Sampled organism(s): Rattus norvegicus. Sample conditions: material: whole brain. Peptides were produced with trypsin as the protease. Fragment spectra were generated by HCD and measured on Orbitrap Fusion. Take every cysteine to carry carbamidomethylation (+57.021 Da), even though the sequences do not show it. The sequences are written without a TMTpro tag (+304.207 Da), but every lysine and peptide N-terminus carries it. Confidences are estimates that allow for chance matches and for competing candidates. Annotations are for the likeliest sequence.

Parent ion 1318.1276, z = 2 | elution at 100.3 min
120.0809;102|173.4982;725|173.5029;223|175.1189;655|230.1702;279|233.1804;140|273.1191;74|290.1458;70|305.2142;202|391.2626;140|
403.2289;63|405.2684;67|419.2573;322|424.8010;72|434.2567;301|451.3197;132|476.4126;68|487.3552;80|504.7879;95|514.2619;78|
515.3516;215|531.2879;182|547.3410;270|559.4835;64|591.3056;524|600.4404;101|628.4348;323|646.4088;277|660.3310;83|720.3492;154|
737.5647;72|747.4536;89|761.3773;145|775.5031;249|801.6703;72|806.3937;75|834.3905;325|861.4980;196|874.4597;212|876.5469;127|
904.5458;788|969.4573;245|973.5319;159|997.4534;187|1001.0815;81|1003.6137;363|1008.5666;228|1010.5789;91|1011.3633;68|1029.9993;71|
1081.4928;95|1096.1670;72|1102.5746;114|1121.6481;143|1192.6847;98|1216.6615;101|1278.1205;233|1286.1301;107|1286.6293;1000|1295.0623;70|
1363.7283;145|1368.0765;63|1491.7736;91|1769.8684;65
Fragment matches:
y1	175.1189
y2	290.1458
y3	403.2289
y4	531.2879
y5	660.3310
y6	761.3773
y7	874.4597
y8	973.5319
y9	1102.5746
y12	1491.7736
b1	419.2573
b3	591.3056
b4	720.3492
b5	834.3905
b6	997.4534
y2-NH3	273.1191
y4-NH3	514.2619
a1	391.2626
a5	806.3937
a6	969.4573
prec-CH4SO++	1286.1301
immonium F	120.0809
tag ion	305.2142
Interpretation: NGDENYM[Oxidation]EFLEVLTEQLDR (near certain, 99%)
Modified residues: oxidation on M7
Molecular formula: C107[13C]7H176N26[15N]2O41S
Precursor error: -1.4 ppm
Bonds covered: 15 of 18
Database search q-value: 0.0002
From protein: Solute carrier family 12 member 5 (Slc12a5, Q63633)
Residues: 1105-1123
Precursor neutral mass: 2634.241 Da
Order not shown by the fragments: G2-D3, E8-L10